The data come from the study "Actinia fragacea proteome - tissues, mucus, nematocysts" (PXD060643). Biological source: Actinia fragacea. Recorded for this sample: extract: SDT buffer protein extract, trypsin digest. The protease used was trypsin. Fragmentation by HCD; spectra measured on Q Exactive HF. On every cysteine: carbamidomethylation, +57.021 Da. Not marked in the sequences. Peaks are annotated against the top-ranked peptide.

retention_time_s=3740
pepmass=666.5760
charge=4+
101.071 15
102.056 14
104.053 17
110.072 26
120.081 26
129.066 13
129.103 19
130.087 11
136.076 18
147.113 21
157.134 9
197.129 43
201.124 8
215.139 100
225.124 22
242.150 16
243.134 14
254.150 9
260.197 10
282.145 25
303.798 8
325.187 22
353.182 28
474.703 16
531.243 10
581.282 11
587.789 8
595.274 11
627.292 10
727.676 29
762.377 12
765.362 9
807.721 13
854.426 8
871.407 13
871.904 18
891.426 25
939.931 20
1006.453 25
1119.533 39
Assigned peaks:
y1	147.11
y2	260.20
y6++	353.18
y7	762.38
y8	891.43
y9	1006.45
y10	1119.53
y16++	871.41
y16+++	581.28
y17++	939.93
y23+++	807.72
b2	243.13
y1-H2O	129.10
y1-NH3	130.09
b2-H2O	225.12
b3-H2O	282.15
a1	102.06
a2	215.14
internal-GA-CO	101.07
internal-GA	129.07
internal-IGA	242.15
Imm-M	104.05
Imm-H	110.07
y16++ isotope	871.90
Rank 1: EIGALAMVHAEN[Deamidated]GHLIDEGANEMIK (confidence 0.80)